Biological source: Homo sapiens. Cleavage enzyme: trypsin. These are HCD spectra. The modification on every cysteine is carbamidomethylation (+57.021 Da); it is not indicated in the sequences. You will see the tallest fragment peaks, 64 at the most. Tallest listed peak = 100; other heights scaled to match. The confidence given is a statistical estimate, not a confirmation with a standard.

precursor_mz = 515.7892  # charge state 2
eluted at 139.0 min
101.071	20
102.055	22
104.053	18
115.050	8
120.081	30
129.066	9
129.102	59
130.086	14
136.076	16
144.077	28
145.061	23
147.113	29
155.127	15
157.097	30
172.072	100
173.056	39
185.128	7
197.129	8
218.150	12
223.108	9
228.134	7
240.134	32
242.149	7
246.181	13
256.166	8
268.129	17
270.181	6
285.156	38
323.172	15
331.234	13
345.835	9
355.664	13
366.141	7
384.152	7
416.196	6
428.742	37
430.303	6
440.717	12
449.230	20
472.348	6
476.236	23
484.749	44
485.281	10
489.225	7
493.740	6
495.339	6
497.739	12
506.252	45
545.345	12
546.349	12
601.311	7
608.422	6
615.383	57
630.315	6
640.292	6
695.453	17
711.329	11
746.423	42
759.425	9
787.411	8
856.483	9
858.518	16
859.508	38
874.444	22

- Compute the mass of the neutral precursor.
  1029.564 Da. Working: subtract the proton mass 1.00728 from the m/z, then multiply by 2.

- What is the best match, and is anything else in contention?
  [Carbamyl]-QLMGQVLAK, very high

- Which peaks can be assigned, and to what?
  {"imm Q": 101.07, "imm M": 104.05, "y1-H2O": 129.10, "y1-NH3": 130.09, "a1": 144.08, "y1": 147.11, "b1": 172.07, "y2": 218.15, "b2-NH3": 268.13, "b2": 285.16, "y3": 331.23, "b3": 416.20, "y4": 430.30, "y6": 615.38, "y7": 746.42, "y8": 859.51}